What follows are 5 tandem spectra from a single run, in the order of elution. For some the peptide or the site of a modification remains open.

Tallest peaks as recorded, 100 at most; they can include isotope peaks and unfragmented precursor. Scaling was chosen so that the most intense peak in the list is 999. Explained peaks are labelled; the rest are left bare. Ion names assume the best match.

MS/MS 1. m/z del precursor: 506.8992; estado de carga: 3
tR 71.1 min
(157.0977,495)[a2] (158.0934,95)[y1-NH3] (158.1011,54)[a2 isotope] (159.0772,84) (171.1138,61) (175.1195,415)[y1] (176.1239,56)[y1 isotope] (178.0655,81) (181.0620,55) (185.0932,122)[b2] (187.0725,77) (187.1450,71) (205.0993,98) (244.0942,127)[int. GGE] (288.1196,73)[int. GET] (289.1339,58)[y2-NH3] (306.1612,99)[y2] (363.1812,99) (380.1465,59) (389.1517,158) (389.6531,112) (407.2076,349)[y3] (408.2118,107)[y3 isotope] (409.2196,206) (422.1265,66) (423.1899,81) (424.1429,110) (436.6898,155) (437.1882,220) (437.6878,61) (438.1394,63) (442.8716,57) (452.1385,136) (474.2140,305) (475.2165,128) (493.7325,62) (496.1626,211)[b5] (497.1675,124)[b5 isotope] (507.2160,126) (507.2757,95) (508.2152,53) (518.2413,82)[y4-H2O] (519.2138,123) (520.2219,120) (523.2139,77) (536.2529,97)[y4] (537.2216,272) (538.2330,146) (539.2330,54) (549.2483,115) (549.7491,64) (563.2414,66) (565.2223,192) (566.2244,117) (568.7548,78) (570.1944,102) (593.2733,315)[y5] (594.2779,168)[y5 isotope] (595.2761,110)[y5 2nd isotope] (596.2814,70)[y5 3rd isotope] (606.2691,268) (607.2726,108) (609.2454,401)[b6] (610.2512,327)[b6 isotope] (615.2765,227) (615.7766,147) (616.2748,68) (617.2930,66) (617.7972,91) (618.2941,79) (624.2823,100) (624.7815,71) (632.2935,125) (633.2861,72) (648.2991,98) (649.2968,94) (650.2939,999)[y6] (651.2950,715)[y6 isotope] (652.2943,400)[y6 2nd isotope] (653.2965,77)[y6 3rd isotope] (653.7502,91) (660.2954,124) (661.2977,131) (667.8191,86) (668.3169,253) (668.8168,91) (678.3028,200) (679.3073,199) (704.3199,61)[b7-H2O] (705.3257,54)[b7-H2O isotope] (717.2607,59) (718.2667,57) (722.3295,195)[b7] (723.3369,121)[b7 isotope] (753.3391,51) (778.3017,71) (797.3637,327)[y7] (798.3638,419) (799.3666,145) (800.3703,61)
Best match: SPTGEIIFGGETMR with an aluminium ion in place of three protons (+23.958 Da) (unlocalised)
P(correct): 90%

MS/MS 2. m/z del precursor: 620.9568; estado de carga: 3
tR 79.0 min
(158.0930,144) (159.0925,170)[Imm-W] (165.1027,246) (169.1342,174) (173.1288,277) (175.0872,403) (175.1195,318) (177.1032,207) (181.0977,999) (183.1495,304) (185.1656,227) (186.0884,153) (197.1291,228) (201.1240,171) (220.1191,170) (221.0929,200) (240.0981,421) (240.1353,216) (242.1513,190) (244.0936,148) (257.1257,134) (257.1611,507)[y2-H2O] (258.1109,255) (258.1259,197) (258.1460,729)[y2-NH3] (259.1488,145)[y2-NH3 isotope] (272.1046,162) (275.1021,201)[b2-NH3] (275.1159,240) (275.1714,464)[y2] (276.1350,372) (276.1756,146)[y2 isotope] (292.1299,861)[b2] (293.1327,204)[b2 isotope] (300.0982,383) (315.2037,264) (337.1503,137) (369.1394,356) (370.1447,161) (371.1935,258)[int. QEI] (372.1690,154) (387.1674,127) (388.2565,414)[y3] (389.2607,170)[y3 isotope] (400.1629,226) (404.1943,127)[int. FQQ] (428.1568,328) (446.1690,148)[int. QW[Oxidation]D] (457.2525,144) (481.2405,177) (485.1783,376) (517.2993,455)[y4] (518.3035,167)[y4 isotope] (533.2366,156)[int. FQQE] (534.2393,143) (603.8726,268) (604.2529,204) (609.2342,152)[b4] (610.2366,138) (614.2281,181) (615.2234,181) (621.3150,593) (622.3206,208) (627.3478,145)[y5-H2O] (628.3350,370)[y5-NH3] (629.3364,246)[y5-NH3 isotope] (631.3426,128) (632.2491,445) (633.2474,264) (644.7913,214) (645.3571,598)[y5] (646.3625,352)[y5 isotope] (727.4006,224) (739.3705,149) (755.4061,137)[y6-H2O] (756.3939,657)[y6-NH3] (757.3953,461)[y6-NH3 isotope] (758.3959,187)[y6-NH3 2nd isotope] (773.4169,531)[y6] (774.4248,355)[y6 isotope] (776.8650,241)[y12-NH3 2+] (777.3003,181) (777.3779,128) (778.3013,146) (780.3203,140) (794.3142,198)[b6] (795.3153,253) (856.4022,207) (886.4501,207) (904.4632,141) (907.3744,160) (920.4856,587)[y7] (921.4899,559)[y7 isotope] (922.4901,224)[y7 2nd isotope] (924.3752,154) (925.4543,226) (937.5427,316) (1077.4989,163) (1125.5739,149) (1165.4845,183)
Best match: YQW[Oxidation]DQGFFQQEIQK
P(correct): 75%

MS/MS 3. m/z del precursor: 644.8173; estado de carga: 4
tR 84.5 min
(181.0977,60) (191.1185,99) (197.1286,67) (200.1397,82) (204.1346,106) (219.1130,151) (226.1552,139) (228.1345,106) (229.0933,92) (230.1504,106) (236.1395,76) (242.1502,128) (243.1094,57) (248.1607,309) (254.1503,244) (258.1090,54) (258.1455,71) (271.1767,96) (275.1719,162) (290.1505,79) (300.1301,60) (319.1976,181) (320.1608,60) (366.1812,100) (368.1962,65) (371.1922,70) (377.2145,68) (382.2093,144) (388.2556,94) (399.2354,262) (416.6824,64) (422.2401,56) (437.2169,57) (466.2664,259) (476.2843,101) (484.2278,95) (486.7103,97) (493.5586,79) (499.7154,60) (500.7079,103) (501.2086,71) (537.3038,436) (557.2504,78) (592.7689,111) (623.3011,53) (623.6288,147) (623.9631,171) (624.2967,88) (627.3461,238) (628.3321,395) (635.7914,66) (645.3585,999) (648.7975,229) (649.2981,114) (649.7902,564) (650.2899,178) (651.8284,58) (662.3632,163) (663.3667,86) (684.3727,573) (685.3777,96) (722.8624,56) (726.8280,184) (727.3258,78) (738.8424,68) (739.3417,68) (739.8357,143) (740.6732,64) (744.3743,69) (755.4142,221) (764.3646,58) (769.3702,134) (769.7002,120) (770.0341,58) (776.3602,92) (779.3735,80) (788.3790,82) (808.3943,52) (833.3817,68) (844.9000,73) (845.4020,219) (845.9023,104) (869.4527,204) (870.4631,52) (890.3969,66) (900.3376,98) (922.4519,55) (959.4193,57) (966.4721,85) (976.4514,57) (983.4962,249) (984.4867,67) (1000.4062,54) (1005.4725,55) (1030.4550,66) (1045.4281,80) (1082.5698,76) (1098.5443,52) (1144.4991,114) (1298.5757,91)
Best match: unidentified

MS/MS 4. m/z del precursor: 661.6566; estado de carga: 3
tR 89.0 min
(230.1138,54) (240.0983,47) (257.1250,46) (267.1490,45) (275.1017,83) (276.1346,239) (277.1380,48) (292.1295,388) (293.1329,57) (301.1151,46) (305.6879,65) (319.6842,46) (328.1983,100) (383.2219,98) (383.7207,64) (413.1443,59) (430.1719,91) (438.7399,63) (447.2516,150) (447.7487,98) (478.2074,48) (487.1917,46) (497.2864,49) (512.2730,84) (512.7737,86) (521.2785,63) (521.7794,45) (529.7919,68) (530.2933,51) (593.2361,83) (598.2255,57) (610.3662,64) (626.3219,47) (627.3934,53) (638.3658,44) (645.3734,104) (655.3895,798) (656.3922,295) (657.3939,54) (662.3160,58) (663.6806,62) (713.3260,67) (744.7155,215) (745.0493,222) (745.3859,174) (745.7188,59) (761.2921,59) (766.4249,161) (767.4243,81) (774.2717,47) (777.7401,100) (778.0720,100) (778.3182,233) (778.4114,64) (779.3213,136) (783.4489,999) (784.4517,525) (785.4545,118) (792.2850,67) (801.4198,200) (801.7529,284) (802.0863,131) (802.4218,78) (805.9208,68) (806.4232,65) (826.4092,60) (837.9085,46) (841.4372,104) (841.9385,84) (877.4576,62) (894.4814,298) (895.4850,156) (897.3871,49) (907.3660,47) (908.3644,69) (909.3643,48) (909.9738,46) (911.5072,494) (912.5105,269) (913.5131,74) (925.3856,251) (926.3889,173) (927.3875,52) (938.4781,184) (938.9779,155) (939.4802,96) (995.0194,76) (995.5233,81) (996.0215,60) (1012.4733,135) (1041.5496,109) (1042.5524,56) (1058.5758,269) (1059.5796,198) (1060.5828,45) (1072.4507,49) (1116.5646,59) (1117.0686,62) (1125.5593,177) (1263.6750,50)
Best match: no reliable match

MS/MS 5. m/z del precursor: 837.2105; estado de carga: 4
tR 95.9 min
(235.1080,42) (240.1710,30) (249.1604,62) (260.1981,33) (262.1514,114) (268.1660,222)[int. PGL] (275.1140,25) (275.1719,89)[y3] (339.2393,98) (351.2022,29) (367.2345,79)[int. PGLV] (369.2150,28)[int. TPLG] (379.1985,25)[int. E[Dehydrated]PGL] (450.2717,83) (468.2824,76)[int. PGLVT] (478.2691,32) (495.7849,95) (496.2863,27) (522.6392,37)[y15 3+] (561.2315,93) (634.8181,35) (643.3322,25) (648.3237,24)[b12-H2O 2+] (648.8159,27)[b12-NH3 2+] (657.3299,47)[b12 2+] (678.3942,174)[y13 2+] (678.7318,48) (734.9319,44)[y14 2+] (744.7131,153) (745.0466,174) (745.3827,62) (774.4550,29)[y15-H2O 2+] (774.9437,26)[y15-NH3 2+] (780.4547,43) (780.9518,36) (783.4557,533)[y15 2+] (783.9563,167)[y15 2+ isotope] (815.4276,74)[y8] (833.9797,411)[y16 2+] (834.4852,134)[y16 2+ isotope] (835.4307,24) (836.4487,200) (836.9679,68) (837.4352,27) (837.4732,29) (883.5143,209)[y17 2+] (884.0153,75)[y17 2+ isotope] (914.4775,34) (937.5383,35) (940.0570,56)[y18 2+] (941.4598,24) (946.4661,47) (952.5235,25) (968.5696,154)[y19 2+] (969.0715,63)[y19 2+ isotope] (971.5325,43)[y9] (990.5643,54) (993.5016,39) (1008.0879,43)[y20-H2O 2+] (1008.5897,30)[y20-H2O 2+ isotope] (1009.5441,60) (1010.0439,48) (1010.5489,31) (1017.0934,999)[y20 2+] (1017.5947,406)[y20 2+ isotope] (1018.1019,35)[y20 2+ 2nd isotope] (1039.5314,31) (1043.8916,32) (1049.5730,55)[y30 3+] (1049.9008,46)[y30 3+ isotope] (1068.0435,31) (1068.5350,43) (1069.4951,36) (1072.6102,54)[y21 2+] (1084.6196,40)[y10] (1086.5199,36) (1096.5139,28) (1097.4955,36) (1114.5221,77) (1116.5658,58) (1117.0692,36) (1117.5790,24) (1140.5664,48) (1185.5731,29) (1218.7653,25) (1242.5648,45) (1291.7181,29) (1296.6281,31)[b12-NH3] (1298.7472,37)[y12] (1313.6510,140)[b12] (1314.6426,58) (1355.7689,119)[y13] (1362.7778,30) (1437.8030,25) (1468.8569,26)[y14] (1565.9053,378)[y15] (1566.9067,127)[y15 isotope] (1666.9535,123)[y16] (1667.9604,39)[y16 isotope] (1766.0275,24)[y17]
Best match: AKPSKVNSDFQE[Dehydrated]PGLVTPLGTLLRPLNSEAGK
P(correct): 40%
Other candidates: AKPSKVNSD[Dehydrated]FQEPGLVTPLGTLLRPLNSEAGK, probability 20%; AKPSKVNS[Dehydrated]DFQEPGLVTPLGTLLRPLNSEAGK, probability 10%; AKPS[Dehydrated]KVNSDFQEPGLVTPLGTLLRPLNSEAGK, probability 10%

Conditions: The sample was sourced from Chlamydomonas reinhardtii. Digestion enzyme: trypsin. The instrument was Orbitrap Exploris 480.